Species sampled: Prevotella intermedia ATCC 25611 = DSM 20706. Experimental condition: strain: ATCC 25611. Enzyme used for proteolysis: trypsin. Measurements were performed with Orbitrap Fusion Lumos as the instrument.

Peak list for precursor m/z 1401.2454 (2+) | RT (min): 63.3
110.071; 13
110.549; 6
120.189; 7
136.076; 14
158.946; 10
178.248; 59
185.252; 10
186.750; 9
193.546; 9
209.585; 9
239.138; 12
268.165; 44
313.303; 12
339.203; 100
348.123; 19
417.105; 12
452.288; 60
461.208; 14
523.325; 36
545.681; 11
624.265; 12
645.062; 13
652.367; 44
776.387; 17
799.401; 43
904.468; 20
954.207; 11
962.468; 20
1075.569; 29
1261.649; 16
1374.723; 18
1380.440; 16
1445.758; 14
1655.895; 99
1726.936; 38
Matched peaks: {"y6": 776.387, "y11": 1261.649, "y12 +L": 1374.723, "y13 +A": 1445.758, "y15 +PL": 1655.895, "b3 +[Delta:H(2)C(2)]-AGI": 268.165, "b4 +A": 339.203, "b5 +I": 452.288, "b6 +A": 523.325, "b7 +E": 652.367, "b8 +M[Oxidation]": 799.401, "b9 +Y": 962.468, "int AEM[Oxidation]": 348.123, "int IAEM[Oxidation]": 461.208, "Imm-Y": 136.076}
Leading candidate: [Delta:H(2)C(2)]-AGIAIAEM[Oxidation]YLAPLALADSVLTENEKR
Confidence in the match: high
Could also be: none
Modified residues: an acetaldehyde adduct on the N-terminus and oxidation on M8 | Theoretical neutral mass: 2800.4681 Da | Error: +2.9 ppm | Explained intensity: 64% | Bonds covered: 12 of 25 | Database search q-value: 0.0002 | From protein: Cell division protein FtsA (ftsA, A0A2M8TW97) | Protein positions: 173-198 | Species: Prevotella intermedia | Observed mass: 2800.476 Da | Order taken from the database: A1-I3, L10-A11, P12-L13, A16-L20, T21-R26